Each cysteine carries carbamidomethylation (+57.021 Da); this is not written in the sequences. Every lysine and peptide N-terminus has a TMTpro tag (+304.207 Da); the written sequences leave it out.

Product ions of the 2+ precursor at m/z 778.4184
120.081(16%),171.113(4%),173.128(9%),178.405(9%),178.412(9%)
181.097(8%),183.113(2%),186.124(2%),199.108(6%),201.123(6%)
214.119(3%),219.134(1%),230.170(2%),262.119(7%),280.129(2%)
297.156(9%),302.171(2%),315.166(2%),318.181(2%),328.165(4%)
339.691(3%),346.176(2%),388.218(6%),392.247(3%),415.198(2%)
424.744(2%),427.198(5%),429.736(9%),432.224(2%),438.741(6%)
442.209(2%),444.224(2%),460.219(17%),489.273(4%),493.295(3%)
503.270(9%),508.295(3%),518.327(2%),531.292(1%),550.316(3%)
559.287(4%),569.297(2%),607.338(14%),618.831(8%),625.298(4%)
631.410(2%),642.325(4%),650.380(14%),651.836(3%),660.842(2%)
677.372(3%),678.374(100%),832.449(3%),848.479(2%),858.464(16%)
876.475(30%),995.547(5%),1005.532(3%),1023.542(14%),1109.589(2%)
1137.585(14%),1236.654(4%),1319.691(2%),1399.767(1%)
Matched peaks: {"219.134": "y2", "392.247": "b1", "493.295": "b2", "550.316": "b3", "607.338": "b4", "678.374": "b5", "876.475": "b7", "1023.542": "b8", "1137.585": "b9", "1236.654": "b10", "201.123": "y2-H2O", "302.171": "y3-H2O", "858.464": "b7-H2O", "1005.532": "b8-H2O", "1319.691": "b11-H2O", "650.380": "a5", "848.479": "a7", "995.547": "a8", "1109.589": "a9", "171.113": "internal PT-CO", "181.097": "internal PT-H2O", "186.124": "internal NV-CO", "199.108": "internal PT", "214.119": "internal NV", "262.119": "internal FN", "297.156": "internal NVT-H2O", "315.166": "internal NVT", "328.165": "internal PTF-H2O", "346.176": "internal PTF", "460.219": "internal PTFN", "559.287": "internal PTFNV", "120.081": "immonium F"}
Peptide matches:
- STGGAPTFNVTVT - 0.99
Modified residues: only the fixed ones; Molecular formula: C62[13C]7H111N15[15N]2O23; Theoretical neutral mass: 1554.8214 Da; Mass error: +0.5 ppm; Bond coverage: 10 of 12; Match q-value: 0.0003; Taxon: Homo sapiens; Specificity: one end was not made by the enzyme

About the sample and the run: Sample source (organism): Homo sapiens. The sample: strain: HCT116; material: cell lysate; extract: soluble fraction after 48-58 °C heat gradient; multiplexed treatments: water control, O-acetyl-ADP-ribose, ADP-ribose, nicotinamide, NAD, AMP (1 mM each). Protease: trypsin. Run on Orbitrap Fusion Lumos, fragmented with HCD.